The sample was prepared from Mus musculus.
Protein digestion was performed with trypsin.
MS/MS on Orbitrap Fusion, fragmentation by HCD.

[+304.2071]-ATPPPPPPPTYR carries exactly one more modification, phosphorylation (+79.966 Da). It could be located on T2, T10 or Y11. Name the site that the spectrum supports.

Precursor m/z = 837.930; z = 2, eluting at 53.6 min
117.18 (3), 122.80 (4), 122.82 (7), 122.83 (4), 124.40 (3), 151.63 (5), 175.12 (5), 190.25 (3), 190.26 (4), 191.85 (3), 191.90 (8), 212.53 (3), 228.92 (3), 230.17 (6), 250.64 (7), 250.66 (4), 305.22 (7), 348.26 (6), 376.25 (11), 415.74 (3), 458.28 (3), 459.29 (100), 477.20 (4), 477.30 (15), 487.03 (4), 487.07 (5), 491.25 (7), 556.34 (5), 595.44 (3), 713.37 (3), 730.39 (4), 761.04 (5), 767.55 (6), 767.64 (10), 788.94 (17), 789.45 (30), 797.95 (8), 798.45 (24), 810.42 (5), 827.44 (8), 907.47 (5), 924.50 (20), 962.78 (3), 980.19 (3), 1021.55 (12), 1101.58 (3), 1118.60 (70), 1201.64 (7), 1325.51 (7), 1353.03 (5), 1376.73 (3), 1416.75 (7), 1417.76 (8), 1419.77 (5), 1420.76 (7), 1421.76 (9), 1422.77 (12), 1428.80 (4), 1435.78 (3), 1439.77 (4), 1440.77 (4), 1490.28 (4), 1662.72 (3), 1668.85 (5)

T2, not T10, is consistent with y(8) at 924.50, y(9) at 1021.55 and y(10) at 1118.60. Localization to T2 is in line with y(8) at 924.50, y(9) at 1021.55 and y(10) at 1118.60; localization to Y11 is not. The site is T2, and the peptide is written [+304.2071]-AT[+79.9663]PPPPPPPTYR.

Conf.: 0.99
Fragment assignments:
mz,ion
175.12,y(1)
730.39,y(6)
827.44,y(7)
924.50,y(8)
1021.55,y(9)
1118.60,y(10)
376.25,b(1)
713.37,y(6)-NH3
810.42,y(7)-NH3
907.47,y(8)-NH3
1101.58,y(10)-NH3
1201.64,y(11)-H3PO4
459.29,b(2)-H3PO4
556.34,b(3)-H3PO4
348.26,a(1)
788.94,precursor-H3PO4++
305.22,tag ion
789.45,precursor-H3PO4++ M+1